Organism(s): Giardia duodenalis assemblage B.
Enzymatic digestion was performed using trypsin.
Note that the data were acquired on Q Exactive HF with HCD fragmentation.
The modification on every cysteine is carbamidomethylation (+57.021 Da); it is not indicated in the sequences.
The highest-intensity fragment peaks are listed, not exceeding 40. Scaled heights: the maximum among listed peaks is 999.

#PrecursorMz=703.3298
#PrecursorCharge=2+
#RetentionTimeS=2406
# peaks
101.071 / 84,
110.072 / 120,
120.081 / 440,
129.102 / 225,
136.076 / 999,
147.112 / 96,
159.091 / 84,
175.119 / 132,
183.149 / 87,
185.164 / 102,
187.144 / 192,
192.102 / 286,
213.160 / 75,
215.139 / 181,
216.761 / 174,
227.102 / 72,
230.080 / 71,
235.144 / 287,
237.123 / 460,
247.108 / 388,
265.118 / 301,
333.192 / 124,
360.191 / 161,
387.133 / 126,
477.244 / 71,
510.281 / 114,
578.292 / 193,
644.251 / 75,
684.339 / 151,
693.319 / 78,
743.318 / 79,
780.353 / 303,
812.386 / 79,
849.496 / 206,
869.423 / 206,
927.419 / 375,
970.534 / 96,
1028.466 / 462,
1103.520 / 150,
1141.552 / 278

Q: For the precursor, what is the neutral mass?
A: The neutral mass is 1404.645 Da, from (m/z − 1.00728) × 2.

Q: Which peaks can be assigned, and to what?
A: 120.081 F immonium, 129.102 y1-H2O, 136.076 Y immonium, 147.112 y1, 159.091 W immonium, 187.144 int. TL-CO, 215.139 int. TL, 237.123 a2, 247.108 b2-H2O, 265.118 b2, 333.192 y2, 360.191 b3-H2O, 477.244 y4, 578.292 y5, 693.319 y6, 780.353 y7, 927.419 y8, 1028.466 y9, 1141.552 y10

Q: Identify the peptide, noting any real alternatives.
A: YTLTFSDTGSWK
Confidence: high, 90%
Probable second peptide in the scan: VYPECWAVSFGGASSPTHR, charge 3, m/z 703.33; its peaks: 175.119 y1, 510.281 y4, 684.339 y6, 869.423 y9, 1103.520 y11